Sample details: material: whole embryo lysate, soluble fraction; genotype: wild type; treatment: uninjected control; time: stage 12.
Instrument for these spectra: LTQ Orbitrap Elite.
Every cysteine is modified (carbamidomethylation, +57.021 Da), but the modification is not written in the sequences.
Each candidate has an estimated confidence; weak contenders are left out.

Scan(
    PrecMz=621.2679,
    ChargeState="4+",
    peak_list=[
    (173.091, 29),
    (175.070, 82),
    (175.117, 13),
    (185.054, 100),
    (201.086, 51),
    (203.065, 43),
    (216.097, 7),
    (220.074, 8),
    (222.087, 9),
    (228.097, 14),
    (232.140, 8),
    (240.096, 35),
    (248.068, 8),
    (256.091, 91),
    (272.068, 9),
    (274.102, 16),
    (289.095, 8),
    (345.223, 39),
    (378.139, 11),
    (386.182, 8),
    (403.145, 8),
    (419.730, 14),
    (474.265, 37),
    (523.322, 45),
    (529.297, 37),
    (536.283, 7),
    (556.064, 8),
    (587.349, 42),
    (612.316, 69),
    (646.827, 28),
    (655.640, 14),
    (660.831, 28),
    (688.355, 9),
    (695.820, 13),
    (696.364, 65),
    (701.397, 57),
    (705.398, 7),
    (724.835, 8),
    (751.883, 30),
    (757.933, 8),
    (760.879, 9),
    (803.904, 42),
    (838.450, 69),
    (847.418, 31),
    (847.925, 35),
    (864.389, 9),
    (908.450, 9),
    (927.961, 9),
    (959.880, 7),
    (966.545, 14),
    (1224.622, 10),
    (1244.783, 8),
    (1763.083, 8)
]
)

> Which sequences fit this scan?
DSAEQCSSQVS(+79.97)PCKHNIELGR
Probability: 99%

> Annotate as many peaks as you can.
175.117,y1
232.140,y2
345.223,y3
474.265,y4
587.349,y5
701.397,y6
838.450,y7
419.730,y7^2
966.545,y8
612.316,y10^2
695.820,y11^2
203.065,b2
274.102,b3
403.145,b4
646.827,y11-H3PO4^2
696.364,y12-H3PO4^2
803.904,y14-H3PO4^2
847.418,y15-H3PO4^2
185.054,b2-H2O
256.091,b3-H2O
175.070,a2
173.091,AE-CO internal
201.086,AE internal
216.097,SQ internal
220.074,CS-CO internal
248.068,CS internal
289.095,QC internal
386.182,PCK internal
847.925,y15-H3PO4^2 isotope